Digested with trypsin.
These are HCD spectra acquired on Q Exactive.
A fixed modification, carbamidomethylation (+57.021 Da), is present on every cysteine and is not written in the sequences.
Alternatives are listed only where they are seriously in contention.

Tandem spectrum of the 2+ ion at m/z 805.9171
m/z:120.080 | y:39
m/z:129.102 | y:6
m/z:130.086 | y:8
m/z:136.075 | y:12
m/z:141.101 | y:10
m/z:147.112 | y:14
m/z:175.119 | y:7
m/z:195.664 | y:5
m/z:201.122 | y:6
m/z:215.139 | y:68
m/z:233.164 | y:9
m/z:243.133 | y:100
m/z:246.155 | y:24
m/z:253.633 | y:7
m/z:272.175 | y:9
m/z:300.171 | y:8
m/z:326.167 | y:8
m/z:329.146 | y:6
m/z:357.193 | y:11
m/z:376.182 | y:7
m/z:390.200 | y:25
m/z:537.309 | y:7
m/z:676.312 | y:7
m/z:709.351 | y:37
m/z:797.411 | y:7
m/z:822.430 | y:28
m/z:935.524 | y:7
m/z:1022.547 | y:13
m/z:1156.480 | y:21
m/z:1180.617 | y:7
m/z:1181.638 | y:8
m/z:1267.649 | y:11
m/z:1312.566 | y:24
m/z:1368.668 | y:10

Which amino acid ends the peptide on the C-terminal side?
K = lysine.

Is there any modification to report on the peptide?
No, none to report.

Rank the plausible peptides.
LETSSASIIGDNYLK
Certainty: very high

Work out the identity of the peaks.
129.102 → y1-H2O
130.086 → y1-NH3
136.075 → Y immonium
147.112 → y1
201.122 → SI internal
215.139 → a2
243.133 → b2
326.167 → b3-H2O
676.312 → b7
709.351 → y6
822.430 → y7
935.524 → y8
1022.547 → y9
1180.617 → y11
1267.649 → y12

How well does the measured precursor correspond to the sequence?
Calculated m/z: 805.9172; error: -0.2 ppm.